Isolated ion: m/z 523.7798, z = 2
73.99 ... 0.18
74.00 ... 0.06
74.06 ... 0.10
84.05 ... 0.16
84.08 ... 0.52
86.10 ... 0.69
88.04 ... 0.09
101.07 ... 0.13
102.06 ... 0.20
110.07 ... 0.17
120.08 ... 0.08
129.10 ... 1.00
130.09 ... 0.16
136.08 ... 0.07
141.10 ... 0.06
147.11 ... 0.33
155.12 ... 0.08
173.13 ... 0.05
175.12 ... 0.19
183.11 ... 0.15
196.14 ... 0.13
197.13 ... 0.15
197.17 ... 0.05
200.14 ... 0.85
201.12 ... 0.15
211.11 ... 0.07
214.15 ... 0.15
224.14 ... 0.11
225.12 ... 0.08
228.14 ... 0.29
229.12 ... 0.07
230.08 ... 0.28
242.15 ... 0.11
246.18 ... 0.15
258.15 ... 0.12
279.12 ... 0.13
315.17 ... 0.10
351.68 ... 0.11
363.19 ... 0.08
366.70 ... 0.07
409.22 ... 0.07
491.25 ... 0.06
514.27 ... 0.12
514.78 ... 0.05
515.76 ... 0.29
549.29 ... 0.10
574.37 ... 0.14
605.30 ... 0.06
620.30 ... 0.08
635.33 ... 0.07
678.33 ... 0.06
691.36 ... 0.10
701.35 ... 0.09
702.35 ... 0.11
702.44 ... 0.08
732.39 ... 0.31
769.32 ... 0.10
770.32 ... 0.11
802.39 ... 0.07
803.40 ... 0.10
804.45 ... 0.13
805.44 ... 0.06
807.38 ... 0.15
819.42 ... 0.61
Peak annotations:
imm. T	74.06
imm. K-NH3	84.08
imm. L/I	86.10
y1-H2O	129.10
y1-NH3	130.09
y1	147.11
a2	200.14
b2-NH3	211.11
b2	228.14
y2	246.18
b3	315.17
y7^2	366.70
y6	635.33
y7	732.39
y8-NH3	802.39
y8	819.42
Suggested sequence: NISPSTNSVK, good, 95%
Calculated mass: 1045.5404 Da
Cleavages seen: 5 of 9
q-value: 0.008
Residues the ladder does not order: N1-I2, S5-S8

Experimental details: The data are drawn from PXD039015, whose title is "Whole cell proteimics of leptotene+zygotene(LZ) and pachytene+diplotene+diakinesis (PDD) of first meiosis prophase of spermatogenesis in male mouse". In terms of species, the sample is from Mus musculus. Enzyme used for proteolysis: trypsin. For these measurements the instrument was Q Exactive Plus and fragmentation was done by HCD.